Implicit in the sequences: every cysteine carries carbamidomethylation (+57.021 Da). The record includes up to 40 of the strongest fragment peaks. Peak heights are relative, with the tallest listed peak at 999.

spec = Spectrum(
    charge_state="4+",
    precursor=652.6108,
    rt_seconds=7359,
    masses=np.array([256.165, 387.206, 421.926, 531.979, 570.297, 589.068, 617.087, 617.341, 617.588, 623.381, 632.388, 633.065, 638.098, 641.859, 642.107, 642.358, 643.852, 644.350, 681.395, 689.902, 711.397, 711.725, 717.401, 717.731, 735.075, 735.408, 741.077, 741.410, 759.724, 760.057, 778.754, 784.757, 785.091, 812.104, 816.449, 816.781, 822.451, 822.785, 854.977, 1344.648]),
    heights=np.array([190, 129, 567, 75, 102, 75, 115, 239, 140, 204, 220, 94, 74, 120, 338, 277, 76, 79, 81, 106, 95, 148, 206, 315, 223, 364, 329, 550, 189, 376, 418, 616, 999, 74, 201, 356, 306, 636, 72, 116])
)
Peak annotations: y11^2+ (632.388), y11^3+ (421.926), y12^2+ (689.902), y19^3+ (717.401), y20^3+ (741.077), y21^3+ (784.757), y22^3+ (822.451), y22^4+ (617.087), b2 (256.165), b3 (387.206), b12 (1344.648), y11-18^2+ (623.381), y22^4+ 13C (617.341), y22^4+ 13C2 (617.588), y19^3+ 13C (717.731), y20^3+ 13C (741.410), y21^3+ 13C (785.091), y22^3+ 13C (822.785)
First choice: [+43.0058]-VIMATNRADTLDPALLRPGRLDR
ID confidence: 0.35

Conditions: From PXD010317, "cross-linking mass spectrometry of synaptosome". Origin (species): Mus musculus. The sample: run type: fraction series; strain: C57BL/6; material: hippocampus; extract: synaptosome fraction; treatment: DSSO cross-linking; fraction: SCX fraction 18. Proteolysis: trypsin. Run on LTQ Orbitrap Elite, fragmented with CID.